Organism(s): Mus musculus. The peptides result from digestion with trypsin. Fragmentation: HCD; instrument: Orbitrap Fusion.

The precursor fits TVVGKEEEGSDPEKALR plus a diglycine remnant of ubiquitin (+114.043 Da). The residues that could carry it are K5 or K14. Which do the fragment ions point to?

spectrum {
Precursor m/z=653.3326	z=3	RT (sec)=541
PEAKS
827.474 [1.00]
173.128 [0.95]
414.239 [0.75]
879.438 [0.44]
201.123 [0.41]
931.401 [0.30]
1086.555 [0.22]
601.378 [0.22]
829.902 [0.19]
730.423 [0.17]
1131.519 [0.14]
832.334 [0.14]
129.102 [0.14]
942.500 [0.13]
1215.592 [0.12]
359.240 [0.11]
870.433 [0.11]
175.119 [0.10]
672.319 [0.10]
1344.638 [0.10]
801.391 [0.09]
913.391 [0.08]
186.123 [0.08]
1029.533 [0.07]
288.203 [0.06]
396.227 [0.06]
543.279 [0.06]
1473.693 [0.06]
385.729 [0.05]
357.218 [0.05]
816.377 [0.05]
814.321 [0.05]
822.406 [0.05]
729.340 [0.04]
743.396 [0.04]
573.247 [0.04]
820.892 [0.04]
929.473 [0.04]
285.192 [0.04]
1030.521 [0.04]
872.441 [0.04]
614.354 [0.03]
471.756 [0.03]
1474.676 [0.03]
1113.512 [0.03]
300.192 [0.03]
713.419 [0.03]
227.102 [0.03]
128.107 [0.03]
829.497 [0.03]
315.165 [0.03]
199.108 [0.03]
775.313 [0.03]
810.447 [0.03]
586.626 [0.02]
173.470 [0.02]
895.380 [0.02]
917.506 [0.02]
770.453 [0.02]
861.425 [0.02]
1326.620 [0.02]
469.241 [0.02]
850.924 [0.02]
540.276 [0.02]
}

The position is K14, as in TVVGKEEEGSDPEK[GG]ALR. The observation of y6^2 at 414.239, y6 at 827.474 and y9 at 1086.555 is consistent with K14 and inconsistent with K5.

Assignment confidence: confident, 99%
Fragment assignments: 827.47 = y6, 173.13 = a2, 414.24 = y6^2, 879.44 = y15^2, 201.12 = b2, 1086.56 = y9, 601.38 = y4, 829.90 = y14^2, 730.42 = y5, 1131.52 = b11, 942.50 = y7, 1215.59 = y10, 359.24 = y3, 870.43 = y15-H2O^2, 175.12 = y1, 1344.64 = y11, 801.39 = y13^2, 186.12 = internal GK, 1029.53 = y8, 288.20 = y2, 1473.69 = y12, 357.22 = b4, 743.40 = b7, 820.89 = y14-H2O^2, 285.19 = internal VGK, 872.44 = b8, 614.35 = b6, 471.76 = y7^2, 1113.51 = b11-H2O, 300.19 = b3, 227.10 = internal PE, 315.17 = internal GKE, 199.11 = internal PE-CO, 810.45 = y6-NH3, 586.63 = y15^3, 1326.62 = y11-H2O, 469.24 = internal PEK[GG], 540.28 = internal PEK[GG]A